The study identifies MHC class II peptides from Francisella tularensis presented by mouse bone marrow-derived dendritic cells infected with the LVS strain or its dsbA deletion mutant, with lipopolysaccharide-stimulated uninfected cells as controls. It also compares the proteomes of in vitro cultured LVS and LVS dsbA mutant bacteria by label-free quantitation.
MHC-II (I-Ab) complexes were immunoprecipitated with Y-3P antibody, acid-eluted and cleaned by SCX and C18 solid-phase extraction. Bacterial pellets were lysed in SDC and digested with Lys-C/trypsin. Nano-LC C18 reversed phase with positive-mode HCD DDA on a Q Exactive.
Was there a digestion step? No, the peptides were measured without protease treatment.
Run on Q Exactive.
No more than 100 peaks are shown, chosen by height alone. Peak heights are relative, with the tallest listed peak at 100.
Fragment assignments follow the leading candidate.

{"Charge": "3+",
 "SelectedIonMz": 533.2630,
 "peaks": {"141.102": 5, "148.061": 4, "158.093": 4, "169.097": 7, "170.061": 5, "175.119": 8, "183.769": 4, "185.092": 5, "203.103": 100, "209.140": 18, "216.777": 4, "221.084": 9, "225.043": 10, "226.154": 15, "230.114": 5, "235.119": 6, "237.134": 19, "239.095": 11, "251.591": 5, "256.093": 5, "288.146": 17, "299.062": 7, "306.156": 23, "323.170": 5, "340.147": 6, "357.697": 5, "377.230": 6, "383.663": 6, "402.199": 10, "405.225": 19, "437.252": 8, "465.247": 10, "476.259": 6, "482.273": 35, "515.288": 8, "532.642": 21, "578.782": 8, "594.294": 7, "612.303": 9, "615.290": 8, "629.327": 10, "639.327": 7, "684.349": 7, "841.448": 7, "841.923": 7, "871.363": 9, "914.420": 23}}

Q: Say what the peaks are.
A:
m/z 141.10: a2
m/z 169.10: b2
m/z 185.09: y2-H2O
m/z 203.10: y2
m/z 209.14: int. HV-CO
m/z 226.15: int. PK
m/z 235.12: int. PH
m/z 237.13: int. HV
m/z 288.15: b3-H2O
m/z 306.16: b3
m/z 377.23: a4
m/z 405.23: b4
m/z 476.26: b5
m/z 482.27: int. PKANA
m/z 639.33: b6
m/z 914.42: b8

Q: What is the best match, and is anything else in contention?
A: APHVAYM(ox)QPKANAPS, probability 99%

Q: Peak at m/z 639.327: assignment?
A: The ion b6 gives the peak at m/z 639.327; it corresponds to the first 6 residues (APHVAY), charge 1+.

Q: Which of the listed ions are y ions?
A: y2.

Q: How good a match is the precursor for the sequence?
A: Error in ppm: -2.9 (calculated m/z 533.2646).

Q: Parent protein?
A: PAN2-PAN3 deadenylation complex subunit Pan3 (Pan3, Q640Q5, Mus musculus), residues 428 to 442.